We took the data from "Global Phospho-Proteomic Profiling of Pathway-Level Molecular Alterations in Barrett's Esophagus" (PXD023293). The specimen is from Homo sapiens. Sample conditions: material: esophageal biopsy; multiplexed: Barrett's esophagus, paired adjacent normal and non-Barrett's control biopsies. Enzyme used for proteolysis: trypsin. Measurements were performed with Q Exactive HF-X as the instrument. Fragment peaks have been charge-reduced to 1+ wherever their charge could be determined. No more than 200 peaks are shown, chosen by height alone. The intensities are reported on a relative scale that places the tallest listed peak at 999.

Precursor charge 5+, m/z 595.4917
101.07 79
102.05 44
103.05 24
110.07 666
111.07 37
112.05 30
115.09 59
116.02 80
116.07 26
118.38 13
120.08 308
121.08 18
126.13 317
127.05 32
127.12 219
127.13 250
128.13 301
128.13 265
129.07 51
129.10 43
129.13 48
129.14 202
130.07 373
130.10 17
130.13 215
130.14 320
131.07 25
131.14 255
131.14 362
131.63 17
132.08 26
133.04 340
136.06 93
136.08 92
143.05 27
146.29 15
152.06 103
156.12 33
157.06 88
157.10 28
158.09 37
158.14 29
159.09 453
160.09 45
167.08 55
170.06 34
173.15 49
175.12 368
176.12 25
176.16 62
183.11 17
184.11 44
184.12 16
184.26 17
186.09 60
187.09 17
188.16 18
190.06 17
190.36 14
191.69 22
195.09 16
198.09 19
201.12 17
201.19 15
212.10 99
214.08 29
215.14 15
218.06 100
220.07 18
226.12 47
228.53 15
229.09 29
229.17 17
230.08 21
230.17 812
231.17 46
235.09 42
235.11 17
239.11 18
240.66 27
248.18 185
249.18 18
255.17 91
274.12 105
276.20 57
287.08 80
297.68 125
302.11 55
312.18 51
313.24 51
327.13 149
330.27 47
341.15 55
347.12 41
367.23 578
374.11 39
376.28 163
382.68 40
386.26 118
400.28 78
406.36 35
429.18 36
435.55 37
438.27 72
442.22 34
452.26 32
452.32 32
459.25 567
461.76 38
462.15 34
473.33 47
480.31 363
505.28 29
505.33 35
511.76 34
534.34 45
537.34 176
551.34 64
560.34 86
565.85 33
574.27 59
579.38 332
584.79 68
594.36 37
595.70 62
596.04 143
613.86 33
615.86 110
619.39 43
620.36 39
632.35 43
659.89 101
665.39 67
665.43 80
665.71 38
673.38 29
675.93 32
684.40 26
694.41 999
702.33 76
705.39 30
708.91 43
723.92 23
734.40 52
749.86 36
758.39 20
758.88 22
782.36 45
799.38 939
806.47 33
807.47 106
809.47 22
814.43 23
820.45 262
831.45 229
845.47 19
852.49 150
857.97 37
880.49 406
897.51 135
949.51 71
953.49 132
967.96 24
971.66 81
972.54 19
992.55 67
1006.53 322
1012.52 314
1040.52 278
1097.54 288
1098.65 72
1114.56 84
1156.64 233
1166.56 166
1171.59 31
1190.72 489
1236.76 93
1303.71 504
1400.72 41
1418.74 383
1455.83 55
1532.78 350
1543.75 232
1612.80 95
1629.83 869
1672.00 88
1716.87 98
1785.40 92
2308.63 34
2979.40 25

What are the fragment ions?
y1 175.12
y2 312.18
y3 459.25
y4 574.27
y5 702.33
y6 799.38
y7 1156.64
y8 1303.71
y9 1418.74
y10 1532.78
y11 1629.83
y12 1716.87
b1 367.23
b2 480.31
b2^2 240.66
b3 579.38
b4 694.41
b5 880.49
b6 1040.52
b7 1097.54
y1-NH3 158.09
y3-NH3 442.22
y6-NH3 782.36
y9-H2O 1400.72
y10-NH3^2 758.39
y11-NH3 1612.80
b6-H2O^2 511.76
a2 452.32
a5 852.49
a6 1012.52
internal-PN-CO 184.11
internal-C(cam)G-CO 190.06
internal-PN 212.10
internal-C(cam)G 218.06
internal-PQ 226.12
internal-ND 230.08
internal-DW-CO 274.12
internal-DW 302.11
internal-PND 327.13
internal-PQD 341.15
internal-WC(cam) 347.12
internal-DWC(cam) 462.15
internal-FK(tmt) 505.33
internal-DFK(tmt) 620.36
internal-NDFK(tmt) 734.40
internal-PNDFK(tmt) 831.45
Imm-Q 101.07
Imm-H 110.07
Imm-F 120.08
Imm-C(cam) 133.04
Imm-W 159.09
whole tag 230.17
reporter ion 126.13
reporter ion 127.12
reporter ion 127.13
reporter ion 128.13
reporter ion 128.13
reporter ion 129.13
reporter ion 129.14
reporter ion 130.13
reporter ion 130.14
reporter ion 131.14
reporter ion 131.14
Imm-H 13C 111.07
Imm-F 13C 121.08
Imm-W 13C 160.09
y1 13C 176.12
whole tag 13C 231.17
y10-NH3^2 13C 758.88

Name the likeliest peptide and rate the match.
(tmt)-HIVDWC(cam)GC(cam)SPNDFK(tmt)PQDFHR, 99%

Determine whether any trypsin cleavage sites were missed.
Zero.

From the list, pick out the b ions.
b1, b2, b3, b4, b5, b6 and b7.

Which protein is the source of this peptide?
Xylosyltransferase 1 (XYLT1, Q86Y38), residues 567 to 586.

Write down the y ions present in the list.
y1, y2, y3, y4, y5, y6, y7, y8, y9, y10, y11 and y12.